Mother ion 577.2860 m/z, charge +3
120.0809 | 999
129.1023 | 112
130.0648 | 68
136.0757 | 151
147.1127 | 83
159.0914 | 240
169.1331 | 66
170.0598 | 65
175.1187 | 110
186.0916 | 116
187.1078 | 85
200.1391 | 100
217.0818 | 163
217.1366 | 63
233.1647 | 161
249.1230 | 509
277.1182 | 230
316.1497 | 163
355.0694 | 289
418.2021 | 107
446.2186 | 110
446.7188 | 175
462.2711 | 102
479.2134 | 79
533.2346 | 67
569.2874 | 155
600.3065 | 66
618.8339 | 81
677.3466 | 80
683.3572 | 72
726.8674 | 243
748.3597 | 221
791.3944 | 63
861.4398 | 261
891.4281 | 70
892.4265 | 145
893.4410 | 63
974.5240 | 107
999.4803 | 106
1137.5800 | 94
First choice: FESEVYILSKDEGGR isolated at M+1 (probable)
Chemical formula: C76H117N19O27 | Calculated mass: 1727.8366 Da | Share of listed intensity explained: 62% | Cleavages seen: 11 of 14
Marked peaks:
120.0809 | 999 immonium F
129.1023 | 112 ?
130.0648 | 68 ?
136.0757 | 151 immonium Y
147.1127 | 83 ?
159.0914 | 240 ?
169.1331 | 66 ?
170.0598 | 65 ?
175.1187 | 110 y1
186.0916 | 116 ?
187.1078 | 85 ?
200.1391 | 100 ?
217.0818 | 163 internal ES
217.1366 | 63 ?
233.1647 | 161 ?
249.1230 | 509 a2
277.1182 | 230 b2
316.1497 | 163 internal SEV
355.0694 | 289 ?
418.2021 | 107 y4
446.2186 | 110 ?
446.7188 | 175 ?
462.2711 | 102 ?
479.2134 | 79 internal SEVY
533.2346 | 67 y5
569.2874 | 155 y10 2+
600.3065 | 66 ?
618.8339 | 81 y11 2+
677.3466 | 80 ?
683.3572 | 72 y12 2+
726.8674 | 243 y13 2+
748.3597 | 221 y7
791.3944 | 63 y14 2+
861.4398 | 261 y8
891.4281 | 70 ?
892.4265 | 145 ?
893.4410 | 63 ?
974.5240 | 107 y9
999.4803 | 106 ?
1137.5800 | 94 y10

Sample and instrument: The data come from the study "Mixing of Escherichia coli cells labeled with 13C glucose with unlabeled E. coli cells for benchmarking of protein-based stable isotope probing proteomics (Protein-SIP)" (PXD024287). The sample was taken from Escherichia coli. The sample: strain: K-12; material: cell pellet; medium: M9 minimal medium with glucose. Digestion protease: trypsin. Mass spectrometer Q Exactive Plus, fragmentation HCD.